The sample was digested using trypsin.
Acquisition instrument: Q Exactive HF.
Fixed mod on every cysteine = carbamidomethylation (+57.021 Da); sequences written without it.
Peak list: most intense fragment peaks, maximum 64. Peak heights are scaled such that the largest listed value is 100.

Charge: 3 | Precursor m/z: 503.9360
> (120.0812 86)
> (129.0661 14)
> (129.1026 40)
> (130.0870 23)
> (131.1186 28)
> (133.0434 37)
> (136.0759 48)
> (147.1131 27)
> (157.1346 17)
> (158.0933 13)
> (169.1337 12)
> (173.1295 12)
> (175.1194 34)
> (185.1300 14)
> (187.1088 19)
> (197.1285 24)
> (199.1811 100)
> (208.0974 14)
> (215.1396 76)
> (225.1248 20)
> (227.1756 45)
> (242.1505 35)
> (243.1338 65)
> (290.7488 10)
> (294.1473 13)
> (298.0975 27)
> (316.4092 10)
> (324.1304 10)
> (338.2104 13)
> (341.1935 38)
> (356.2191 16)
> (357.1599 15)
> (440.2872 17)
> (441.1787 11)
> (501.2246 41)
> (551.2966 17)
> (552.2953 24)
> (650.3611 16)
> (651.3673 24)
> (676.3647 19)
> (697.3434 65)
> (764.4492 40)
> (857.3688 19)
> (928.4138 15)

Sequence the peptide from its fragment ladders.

With a charge of 3+, the precursor at m/z 503.9360 amounts to 1508.786 Da as a neutral molecule.

The y ions, taken from the C-terminus, build up from water plus a proton (19.018):
y1 147.1131: +128.0953 = K
y3 341.1935: +194.0804 = a gap that may be G + H (this step gives no order)
y4 501.2246: +160.0311 = C(+57.02)
y6 697.3434: +196.1188 = a gap that may be P + V (this step gives no order)
y7 857.3688: +160.0254 = C(+57.02)
y8 928.4138: +71.0450 = A
End of the y ladder to MH+: 581.38 = unidentified residues

b series, N-terminal end first, starting from the mass of a proton (1.007):
b2 227.1756: +226.1683 = maybe L/I + L/I
b3 356.2191: +129.0435 = E

Joining the ladders at b 356.2191 and y 928.4138: 226.17 = maybe L/I + L/I

The steps fix [226.1683 Da]E[226.17 Da]AC[196.1188 Da]C[194.0804 Da]K, where a mass stands for residues that they leave open.

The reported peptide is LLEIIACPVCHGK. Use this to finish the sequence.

- LL: calculated 226.168, observed 226.1683
- II: calculated 226.168, observed 226.17
- PV: calculated 196.121, observed 196.1188
- HG: calculated 194.080, observed 194.0804
The whole peptide comes to 1508.784 Da, against 1508.786 measured.

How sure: 99%
Ion assignments: y1-H2O at 129.1026 | y1-NH3 at 130.0870 | imm. C(cam) at 133.0434 | y1 at 147.1131 | y2-NH3 at 187.1088 | a2 at 199.1811 | b2 at 227.1756 | b3-H2O at 338.2104 | y3 at 341.1935 | b3 at 356.2191 | int. CPV at 357.1599 | y4 at 501.2246 | y6 at 697.3434 | y7 at 857.3688 | y8 at 928.4138